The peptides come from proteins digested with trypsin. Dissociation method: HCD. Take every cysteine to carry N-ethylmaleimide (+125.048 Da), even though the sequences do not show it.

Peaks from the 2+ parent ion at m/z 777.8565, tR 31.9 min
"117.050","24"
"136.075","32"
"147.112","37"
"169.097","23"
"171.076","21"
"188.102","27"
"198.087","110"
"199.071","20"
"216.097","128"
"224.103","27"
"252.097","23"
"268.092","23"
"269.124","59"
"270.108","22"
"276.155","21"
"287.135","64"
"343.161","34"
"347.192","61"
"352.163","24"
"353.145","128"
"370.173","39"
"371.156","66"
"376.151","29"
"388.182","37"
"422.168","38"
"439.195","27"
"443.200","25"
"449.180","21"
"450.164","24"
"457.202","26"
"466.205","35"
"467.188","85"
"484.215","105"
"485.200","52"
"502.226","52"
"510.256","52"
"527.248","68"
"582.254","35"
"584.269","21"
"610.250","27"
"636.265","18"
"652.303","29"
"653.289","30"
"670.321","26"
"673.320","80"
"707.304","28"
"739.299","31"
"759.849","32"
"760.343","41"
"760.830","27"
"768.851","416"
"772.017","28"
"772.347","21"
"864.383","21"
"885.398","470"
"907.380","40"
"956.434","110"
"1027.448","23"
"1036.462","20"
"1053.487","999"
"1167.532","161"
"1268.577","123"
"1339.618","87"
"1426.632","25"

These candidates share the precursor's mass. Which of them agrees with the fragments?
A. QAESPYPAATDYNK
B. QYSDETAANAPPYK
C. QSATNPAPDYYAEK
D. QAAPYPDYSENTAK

Candidate C: QSATNPAPDYYAEK.

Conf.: 99%
Labelled peaks: Y immonium at 136.075 | y1 at 147.112 | internal PA at 169.097 | a2 at 188.102 | b2-H2O at 198.087 | b2-NH3 at 199.071 | b2 at 216.097 | b3-H2O at 269.124 | b3-NH3 at 270.108 | y2 at 276.155 | b3 at 287.135 | y3 at 347.192 | b4-H2O at 370.173 | b4-NH3 at 371.156 | internal PDY at 376.151 | b4 at 388.182 | y7 2+ at 443.200 | b5-H2O at 484.215 | b5-NH3 at 485.200 | b5 at 502.226 | y4 at 510.256 | y9 2+ at 527.248 | b6-NH3 at 582.254 | y10 2+ at 584.269 | internal PDYYA at 610.250 | b7-H2O at 652.303 | b7-NH3 at 653.289 | b7 at 670.321 | y5 at 673.320 | internal PAPDYY at 707.304 | p-H2O 2+ at 768.851 | b9-H2O at 864.383 | y7 at 885.398 | y8 at 956.434 | b10-H2O at 1027.448 | y9-NH3 at 1036.462 | y9 at 1053.487 | y10 at 1167.532 | y11 at 1268.577 | y12 at 1339.618